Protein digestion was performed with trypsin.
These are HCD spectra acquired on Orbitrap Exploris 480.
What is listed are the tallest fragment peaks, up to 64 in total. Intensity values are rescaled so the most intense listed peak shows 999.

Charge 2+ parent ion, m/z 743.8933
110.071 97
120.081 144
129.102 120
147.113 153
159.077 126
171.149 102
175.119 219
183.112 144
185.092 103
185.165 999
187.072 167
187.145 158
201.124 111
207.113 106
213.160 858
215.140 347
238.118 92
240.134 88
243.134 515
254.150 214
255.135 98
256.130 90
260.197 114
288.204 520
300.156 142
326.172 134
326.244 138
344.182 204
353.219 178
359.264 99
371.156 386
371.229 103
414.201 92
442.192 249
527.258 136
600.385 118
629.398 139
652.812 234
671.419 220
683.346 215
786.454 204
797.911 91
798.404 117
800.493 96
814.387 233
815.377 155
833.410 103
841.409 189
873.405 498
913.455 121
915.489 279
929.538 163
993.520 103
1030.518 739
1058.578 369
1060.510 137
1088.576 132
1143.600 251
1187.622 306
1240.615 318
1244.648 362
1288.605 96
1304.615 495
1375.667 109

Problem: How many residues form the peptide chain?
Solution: 13 amino acid residues.

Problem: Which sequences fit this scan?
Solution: LETLDEDAAQLLR - almost certain, 99%

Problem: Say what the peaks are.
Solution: 175.12 -> y1, 215.14 -> a2, 243.13 -> b2, 288.20 -> y2, 326.17 -> b3-H2O, 344.18 -> b3, 600.39 -> y5, 671.42 -> y6, 786.45 -> y7, 915.49 -> y8, 1030.52 -> y9, 1143.60 -> y10, 1244.65 -> y11

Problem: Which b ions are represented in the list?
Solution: b2 and b3.

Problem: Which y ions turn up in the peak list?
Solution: y1, y2, y5, y6, y7, y8, y9, y10 and y11.